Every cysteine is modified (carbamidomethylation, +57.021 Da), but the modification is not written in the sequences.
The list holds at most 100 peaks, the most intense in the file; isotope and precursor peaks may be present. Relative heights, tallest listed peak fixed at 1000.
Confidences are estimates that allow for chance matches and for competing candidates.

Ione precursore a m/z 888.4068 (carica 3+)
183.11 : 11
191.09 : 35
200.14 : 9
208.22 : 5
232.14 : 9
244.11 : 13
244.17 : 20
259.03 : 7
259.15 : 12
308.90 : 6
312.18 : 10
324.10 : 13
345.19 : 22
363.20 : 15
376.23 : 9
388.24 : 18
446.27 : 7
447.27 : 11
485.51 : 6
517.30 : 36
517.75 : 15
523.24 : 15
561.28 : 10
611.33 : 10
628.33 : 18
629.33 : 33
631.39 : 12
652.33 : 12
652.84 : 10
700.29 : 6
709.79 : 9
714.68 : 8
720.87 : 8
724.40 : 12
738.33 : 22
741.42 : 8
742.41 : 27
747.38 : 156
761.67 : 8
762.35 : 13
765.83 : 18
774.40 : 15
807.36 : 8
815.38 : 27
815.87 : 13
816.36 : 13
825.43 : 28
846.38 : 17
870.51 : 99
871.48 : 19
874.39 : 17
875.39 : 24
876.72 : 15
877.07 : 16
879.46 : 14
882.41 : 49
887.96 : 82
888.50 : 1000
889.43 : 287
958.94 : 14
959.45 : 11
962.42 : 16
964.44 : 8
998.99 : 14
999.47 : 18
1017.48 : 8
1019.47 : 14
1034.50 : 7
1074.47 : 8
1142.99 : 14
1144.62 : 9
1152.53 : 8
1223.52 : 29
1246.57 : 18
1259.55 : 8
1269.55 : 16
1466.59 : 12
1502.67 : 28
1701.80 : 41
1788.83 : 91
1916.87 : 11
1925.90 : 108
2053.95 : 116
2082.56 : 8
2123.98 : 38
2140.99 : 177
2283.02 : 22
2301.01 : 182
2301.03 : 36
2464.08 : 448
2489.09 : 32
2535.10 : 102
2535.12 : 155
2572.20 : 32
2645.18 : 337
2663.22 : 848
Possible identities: {"KAYCSGAHSCTHGLVTADTEEGRR": 0.99}
Modifications: only the fixed ones | Formula: C107H171N37O39S2 | Monoisotopic mass: 2662.1976 Da | Mass error: +0.4 ppm | Source protein: Acyl-CoA dehydrogenase, middle domain (SRIMR7_00525, A0ABY3YSB8) | Species: Streptomyces rimosus | Measured neutral mass: 2662.199 Da | Stretches of unproven order: G6-A7, C10-T11, G13-L14, T16-D18, T19-E20, G22-R23
Interpreted peaks:
388.24 → y3
259.15 → y4++
747.38 → y6
1034.50 → y9
517.75 → y9++
652.33 → y12++
720.87 → y13++
1701.80 → y15
1788.83 → y16
1925.90 → y17
2053.95 → y19
2140.99 → y20
2301.01 → y21
2464.08 → y22
2535.10 → y23
200.14 → b2
363.20 → b3
523.24 → b4
738.33 → b7
875.39 → b8
962.42 → b9
765.83 → b14++
958.94 → b18++
2489.09 → b23
2123.98 → y20-NH3
2283.02 → y21-H2O
1259.55 → y23-NH3++
183.11 → b2-NH3
345.19 → b3-H2O
700.29 → b13-H2O++
882.41 → p-H2O+++
2663.22 → p
324.10 → YC internal
652.84 → y12++ iso1
959.45 → b18++ iso1

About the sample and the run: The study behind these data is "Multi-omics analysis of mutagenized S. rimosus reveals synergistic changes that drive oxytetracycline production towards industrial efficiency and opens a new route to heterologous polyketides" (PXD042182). Species of origin: Streptomyces rimosus subsp. rimosus. Sample conditions: material: cells. Protein cleavage by trypsin. Instrument | Q Exactive HF. Fragments with a clear isotope pattern were recalculated as singly charged ions.